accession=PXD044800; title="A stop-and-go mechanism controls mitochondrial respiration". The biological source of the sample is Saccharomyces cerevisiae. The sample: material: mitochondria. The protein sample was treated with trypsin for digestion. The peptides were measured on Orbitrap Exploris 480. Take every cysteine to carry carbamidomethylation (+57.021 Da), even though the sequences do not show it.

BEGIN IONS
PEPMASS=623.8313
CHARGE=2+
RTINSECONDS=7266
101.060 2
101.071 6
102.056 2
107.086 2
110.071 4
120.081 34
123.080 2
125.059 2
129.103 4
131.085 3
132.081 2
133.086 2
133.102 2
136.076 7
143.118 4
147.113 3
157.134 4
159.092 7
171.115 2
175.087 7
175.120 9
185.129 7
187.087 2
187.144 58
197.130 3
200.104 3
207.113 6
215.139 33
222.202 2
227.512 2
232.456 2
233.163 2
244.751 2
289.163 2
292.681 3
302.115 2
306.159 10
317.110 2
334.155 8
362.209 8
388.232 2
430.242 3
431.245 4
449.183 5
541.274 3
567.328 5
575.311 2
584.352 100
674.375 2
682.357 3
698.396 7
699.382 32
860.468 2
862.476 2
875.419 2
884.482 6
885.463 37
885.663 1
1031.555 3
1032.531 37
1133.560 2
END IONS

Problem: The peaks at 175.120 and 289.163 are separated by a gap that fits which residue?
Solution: They sit 114.043 apart, and that matches asparagine (N) (residue mass 114.043).

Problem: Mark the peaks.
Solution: 175.120 [y1]; 289.163 [y2]; 388.232 [y3]; 584.352 [y5]; 292.681 [y5 2+]; 699.382 [y6]; 885.463 [y7]; 1032.531 [y8]; 215.139 [b2]; 362.209 [b3]; 567.328 [y5-NH3]; 682.357 [y6-NH3]; 197.130 [b2-H2O]; 187.144 [a2]; 302.115 [int WN[Deamidated]]; 306.159 [int FW-CO]; 334.155 [int FW]; 449.183 [int FWN[Deamidated]]; 120.081 [immonium F]; 159.092 [immonium W]

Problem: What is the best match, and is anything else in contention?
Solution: TLFWN[Deamidated]PVVNR, 99%

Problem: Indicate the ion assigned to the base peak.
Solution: The ion y5 accounts for m/z 584.352: the last 5 residues (PVVNR), charge 1+.

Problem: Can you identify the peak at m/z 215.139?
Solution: m/z 215.139, ion b2, the first 2 residues (TL), charge 1+.

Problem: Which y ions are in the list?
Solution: y1, y2, y3, y5, y6, y7 and y8.